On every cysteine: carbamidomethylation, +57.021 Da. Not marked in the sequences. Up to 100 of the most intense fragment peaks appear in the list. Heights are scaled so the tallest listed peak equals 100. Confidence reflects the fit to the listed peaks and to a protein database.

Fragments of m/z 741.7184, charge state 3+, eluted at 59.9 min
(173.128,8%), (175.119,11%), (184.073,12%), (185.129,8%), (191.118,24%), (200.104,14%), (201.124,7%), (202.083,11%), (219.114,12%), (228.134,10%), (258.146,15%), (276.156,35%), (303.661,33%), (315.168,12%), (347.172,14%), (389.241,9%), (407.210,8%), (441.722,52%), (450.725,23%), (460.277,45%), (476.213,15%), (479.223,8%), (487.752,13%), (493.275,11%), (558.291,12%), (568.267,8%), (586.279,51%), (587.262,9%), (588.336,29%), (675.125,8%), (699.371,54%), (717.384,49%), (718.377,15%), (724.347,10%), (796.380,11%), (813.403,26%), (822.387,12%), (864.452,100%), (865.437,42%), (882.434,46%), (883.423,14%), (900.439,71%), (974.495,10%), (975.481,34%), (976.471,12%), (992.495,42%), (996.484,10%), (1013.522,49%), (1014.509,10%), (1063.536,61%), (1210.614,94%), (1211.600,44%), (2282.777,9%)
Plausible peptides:
* NKDDIINSIFAQFEQAIEK: very high, 99%
Calculated mass: 2222.1219 Da
Backbone bonds with an ion: 13 of 18
Peak identities: [(173.128, "internal SI-CO"), (184.073, "internal NS-H2O"), (185.129, "internal AI"), (191.118, "internal FA-CO"), (200.104, "internal AQ"), (201.124, "internal SI"), (202.083, "internal NS"), (219.114, "internal FA"), (228.134, "internal IN"), (258.146, "y2-H2O"), (276.156, "y2"), (315.168, "internal INS"), (347.172, "internal FAQ"), (389.241, "y3"), (407.210, "b7++"), (441.722, "b8-H2O++"), (450.725, "b8++"), (460.277, "y4"), (476.213, "internal AQFE"), (487.752, "y8-H2O++"), (558.291, "a5"), (568.267, "b5-H2O"), (586.279, "b5"), (588.336, "y5"), (699.371, "b6"), (717.384, "y6"), (796.380, "b7-NH3"), (813.403, "b7"), (864.452, "y7"), (882.434, "b15++"), (883.423, "b8-NH3"), (900.439, "b8"), (974.495, "b17++"), (975.481, "y8-NH3"), (992.495, "y8"), (996.484, "b9-NH3"), (1013.522, "b9"), (1063.536, "y9"), (1210.614, "y10")]

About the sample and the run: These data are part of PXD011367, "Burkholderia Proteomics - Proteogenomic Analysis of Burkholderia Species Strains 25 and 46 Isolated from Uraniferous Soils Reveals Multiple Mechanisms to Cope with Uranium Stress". The biological material was derived from Burkholderia sp. H5.7(2011). Proteolysis was carried out with trypsin. Recorded on Q Exactive.